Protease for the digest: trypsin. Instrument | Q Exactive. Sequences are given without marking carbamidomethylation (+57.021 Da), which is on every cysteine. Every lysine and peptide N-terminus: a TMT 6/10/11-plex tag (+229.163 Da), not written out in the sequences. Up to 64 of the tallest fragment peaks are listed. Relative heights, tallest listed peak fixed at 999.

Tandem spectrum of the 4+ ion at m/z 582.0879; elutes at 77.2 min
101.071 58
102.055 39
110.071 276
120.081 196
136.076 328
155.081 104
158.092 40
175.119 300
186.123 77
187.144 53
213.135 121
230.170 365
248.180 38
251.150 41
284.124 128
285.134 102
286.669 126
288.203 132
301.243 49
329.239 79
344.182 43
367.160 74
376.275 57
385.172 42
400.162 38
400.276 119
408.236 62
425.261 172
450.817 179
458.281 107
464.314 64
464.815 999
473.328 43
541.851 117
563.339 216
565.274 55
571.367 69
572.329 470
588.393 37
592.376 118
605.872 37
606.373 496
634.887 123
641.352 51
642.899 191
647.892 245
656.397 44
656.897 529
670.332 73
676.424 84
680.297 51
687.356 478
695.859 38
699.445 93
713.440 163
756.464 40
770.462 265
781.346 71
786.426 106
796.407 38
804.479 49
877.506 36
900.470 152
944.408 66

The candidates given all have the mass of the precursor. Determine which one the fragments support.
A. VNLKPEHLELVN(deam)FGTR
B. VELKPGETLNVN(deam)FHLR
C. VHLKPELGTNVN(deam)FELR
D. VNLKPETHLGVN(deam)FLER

B, i.e. VELKPGETLNVN(deam)FHLR. Matches among the b and y ions: 2 for A, 20 for B, 3 for C and 2 for D.

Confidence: confident, 99%
Marked peaks:
mz,ion
175.119,y1
288.203,y2
425.261,y3
213.135,y3(2+)
572.329,y4
286.669,y4(2+)
687.356,y5
344.182,y5(2+)
786.426,y6
900.470,y7
329.239,b1
458.281,b2
571.367,b3
464.815,b4(2+)
541.851,b6(2+)
606.373,b7(2+)
656.897,b8(2+)
713.440,b9(2+)
770.462,b10(2+)
877.506,b12(2+)
158.092,y1-17
408.236,y3-17
670.332,y5-17
647.892,b8-18(2+)
301.243,a1
155.081,int(PG)
251.150,int(HL)
284.124,int(PGE)
285.134,int(FH)
385.172,int(PGET)
400.162,int(N(deam)FH)
102.055,immonium E
110.071,immonium H
120.081,immonium F
230.170,tag ion